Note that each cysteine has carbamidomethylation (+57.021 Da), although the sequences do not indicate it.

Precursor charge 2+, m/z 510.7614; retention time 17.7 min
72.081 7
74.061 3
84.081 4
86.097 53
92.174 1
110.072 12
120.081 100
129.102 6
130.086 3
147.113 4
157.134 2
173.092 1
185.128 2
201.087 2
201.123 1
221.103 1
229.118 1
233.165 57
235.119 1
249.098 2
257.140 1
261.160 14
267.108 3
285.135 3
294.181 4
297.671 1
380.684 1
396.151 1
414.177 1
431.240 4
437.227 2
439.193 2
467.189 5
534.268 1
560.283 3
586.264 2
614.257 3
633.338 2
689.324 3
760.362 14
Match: FLAEEHFK, 0.99
Formula: C49H69N11O13
Mass error: +0.6 ppm
Cleavages seen: 7 of 7
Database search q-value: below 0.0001
Source protein: Asparagine--tRNA ligase (asnS, B6EKD0)
Position in protein: 344-351
Precursor neutral mass: 1019.508 Da
Fragment matches:
72.081 7 unassigned
74.061 3 unassigned
84.081 4 imm(K-NH3)
86.097 53 imm(L/I)
92.174 1 unassigned
110.072 12 imm(H)
120.081 100 imm(F)
129.102 6 y1-H2O
130.086 3 y1-NH3
147.113 4 y1
157.134 2 internal-LA-CO
173.092 1 internal-AE-CO
185.128 2 internal-LA
201.087 2 internal-AE
201.123 1 unassigned
221.103 1 unassigned
229.118 1 unassigned
233.165 57 a2
235.119 1 unassigned
249.098 2 internal-EH-H2O
257.140 1 internal-HF-CO
261.160 14 b2
267.108 3 internal-EH
285.135 3 internal-HF
294.181 4 y2
297.671 1 unassigned
380.684 1 y6++
396.151 1 internal-EEH
414.177 1 internal-EHF
431.240 4 y3
437.227 2 y7++
439.193 2 unassigned
467.189 5 internal-AEEH
534.268 1 unassigned
560.283 3 y4
586.264 2 unassigned
614.257 3 unassigned
633.338 2 unassigned
689.324 3 y5
760.362 14 y6

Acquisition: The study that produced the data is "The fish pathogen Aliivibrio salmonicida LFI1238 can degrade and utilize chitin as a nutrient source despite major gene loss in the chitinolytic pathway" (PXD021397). The sample analysed here came from Aliivibrio salmonicida LFI1238. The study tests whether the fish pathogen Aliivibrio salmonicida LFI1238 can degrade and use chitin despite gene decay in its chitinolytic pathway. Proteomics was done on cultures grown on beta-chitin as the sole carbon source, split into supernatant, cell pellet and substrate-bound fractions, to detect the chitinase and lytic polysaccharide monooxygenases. Recorded for this sample: strain: LFI1238; medium: minimal medium with 1% beta-chitin as sole carbon source; time: mid-exponential phase. Digestion was done with trypsin. Fragmentation was carried out by HCD, with Q Exactive as the instrument.